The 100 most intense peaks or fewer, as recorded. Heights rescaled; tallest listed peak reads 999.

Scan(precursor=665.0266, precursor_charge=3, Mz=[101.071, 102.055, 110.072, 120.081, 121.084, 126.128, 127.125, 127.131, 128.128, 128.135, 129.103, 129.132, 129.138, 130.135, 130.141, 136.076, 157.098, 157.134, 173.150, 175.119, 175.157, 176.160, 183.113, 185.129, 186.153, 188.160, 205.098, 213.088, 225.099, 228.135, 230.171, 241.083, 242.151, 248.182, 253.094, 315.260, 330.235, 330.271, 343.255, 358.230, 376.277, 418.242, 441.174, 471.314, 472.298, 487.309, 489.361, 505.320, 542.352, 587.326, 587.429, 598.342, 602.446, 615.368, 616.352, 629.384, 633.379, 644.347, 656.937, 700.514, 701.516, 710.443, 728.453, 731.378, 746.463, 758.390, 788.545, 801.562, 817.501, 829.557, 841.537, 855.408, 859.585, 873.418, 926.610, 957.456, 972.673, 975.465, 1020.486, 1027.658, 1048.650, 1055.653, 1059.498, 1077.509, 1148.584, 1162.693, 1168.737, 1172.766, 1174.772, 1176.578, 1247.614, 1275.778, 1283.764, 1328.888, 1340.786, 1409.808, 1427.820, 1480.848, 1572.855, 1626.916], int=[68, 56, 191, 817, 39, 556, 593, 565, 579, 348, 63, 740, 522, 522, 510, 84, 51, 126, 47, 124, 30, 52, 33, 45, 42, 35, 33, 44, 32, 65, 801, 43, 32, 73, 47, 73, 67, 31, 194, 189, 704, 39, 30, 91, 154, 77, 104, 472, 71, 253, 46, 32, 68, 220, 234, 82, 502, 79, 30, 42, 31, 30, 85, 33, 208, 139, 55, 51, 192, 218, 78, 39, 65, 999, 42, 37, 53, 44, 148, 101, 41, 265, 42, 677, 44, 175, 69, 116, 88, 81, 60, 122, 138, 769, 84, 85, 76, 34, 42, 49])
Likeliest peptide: [+229.1629]-IEDGNDFGVAIQEK[+229.1629] (99%)
PTMs: a TMT 6/10/11-plex tag on the N-terminus and a TMT 6/10/11-plex tag on K14
Precursor error: +0.5 ppm
Intensity explained: 73%
Organism: Homo sapiens
Neutral mass: 1992.058 Da
Fragment assignments: 101.071 = imm. Q, 102.055 = imm. E, 120.081 = imm. F, 121.084 = imm. F isotope, 126.128 = reporter ion, 127.125 = reporter ion, 127.131 = reporter ion, 128.128 = reporter ion, 128.135 = reporter ion, 129.103 = int. GV-CO, 129.132 = reporter ion, 129.138 = reporter ion, 130.135 = reporter ion, 130.141 = reporter ion, 157.098 = int. GV, 157.134 = int. AI-CO, 185.129 = int. AI, 205.098 = int. FG, 228.135 = int. GVA, 230.171 = tag ion, 242.151 = int. IQ, 315.260 = a1, 343.255 = b1, 376.277 = y1, 472.298 = b2, 487.309 = y2-H2O, 505.320 = y2, 587.326 = b3, 615.368 = y3-H2O, 616.352 = y3-NH3, 633.379 = y3, 644.347 = b4, 728.453 = y4-H2O, 746.463 = y4, 758.390 = b5, 817.501 = y5, 855.408 = b6-H2O, 873.418 = b6, 1020.486 = b7, 1059.498 = b8-H2O, 1077.509 = b8, 1148.584 = a9, 1176.578 = b9, 1247.614 = b10

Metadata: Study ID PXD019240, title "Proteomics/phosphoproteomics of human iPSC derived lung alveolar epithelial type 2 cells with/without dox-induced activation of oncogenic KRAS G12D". Organism(s): Homo sapiens. Recorded for this sample: strain: iPSC line with NKX2-1 GFP and SFTPC tdTomato reporters; material: iPSC-derived alveolar epithelial type 2 cells; genotype: doxycycline-inducible KRAS G12D in AAVS1; extract: whole proteome; tmt mix: doxycycline vs vehicle. Protease used: trypsin. The measurements were made on Q Exactive HF-X. Fragment m/z values are singly charged equivalents where a charge could be assigned, and as recorded otherwise.